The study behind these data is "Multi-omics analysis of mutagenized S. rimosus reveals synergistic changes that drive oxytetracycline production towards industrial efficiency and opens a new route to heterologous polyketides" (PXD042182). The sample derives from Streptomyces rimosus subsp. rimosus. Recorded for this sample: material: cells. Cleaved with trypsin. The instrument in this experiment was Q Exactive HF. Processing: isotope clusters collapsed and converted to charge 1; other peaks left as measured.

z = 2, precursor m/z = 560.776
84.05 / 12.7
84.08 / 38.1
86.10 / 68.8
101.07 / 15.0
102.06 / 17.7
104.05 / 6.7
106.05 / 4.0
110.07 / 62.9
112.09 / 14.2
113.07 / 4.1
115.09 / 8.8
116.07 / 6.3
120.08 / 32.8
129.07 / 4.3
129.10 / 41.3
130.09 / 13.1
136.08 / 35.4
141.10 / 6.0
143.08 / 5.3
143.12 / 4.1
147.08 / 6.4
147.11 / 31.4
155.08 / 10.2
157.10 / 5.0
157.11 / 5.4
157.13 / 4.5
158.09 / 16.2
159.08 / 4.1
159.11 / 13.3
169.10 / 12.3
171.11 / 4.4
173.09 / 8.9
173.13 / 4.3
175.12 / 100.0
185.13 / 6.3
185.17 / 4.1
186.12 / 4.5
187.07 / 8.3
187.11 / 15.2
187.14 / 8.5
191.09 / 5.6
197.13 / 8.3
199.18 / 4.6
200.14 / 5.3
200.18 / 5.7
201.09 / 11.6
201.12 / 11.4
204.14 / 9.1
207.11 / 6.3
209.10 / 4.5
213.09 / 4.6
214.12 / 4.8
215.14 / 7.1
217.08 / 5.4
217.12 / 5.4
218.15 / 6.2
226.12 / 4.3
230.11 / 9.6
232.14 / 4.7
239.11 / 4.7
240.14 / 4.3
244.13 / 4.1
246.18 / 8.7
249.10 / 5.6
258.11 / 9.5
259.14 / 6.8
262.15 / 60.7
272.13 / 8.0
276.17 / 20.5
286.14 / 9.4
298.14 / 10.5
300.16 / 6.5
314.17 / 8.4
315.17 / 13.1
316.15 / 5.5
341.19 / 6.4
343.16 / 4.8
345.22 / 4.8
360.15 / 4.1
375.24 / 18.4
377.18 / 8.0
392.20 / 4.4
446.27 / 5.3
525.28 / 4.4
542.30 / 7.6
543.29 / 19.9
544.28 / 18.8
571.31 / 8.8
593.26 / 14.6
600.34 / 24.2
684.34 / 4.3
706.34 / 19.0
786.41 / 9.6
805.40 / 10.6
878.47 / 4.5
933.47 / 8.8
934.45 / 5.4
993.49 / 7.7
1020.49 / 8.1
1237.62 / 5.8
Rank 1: VSEVLTDSDR
Certainty: 0.99
Modifications: none | Elemental formula: C45H77N13O20 | Calculated mass: 1119.5408 Da | Matched intensity: 29% | Source protein: DNA-binding protein (SRIMR7_01325, A0ABY3YS66) | Protein positions: 48-57 | Taxon: Streptomyces rimosus | Measured neutral mass: 1119.537 Da | Residues the ladder does not order: V1-S2, T6-D7, S8-D9
Peak assignments: 84.05 -> Imm-E-H2O, 86.10 -> Imm-L/I, 102.06 -> Imm-E, 112.09 -> Imm-R-NH3, 157.11 -> y1-H2O+, 158.09 -> y1-NH3+, 159.11 -> a2+, 169.10 -> b2-H2O+, 175.12 -> y1+, 187.11 -> b2+, 298.14 -> b3-H2O+, 316.15 -> b3+, 360.15 -> y3-NH3+, 377.18 -> y3+, 593.26 -> y5+, 706.34 -> y6+, 805.40 -> y7+, 934.45 -> y8+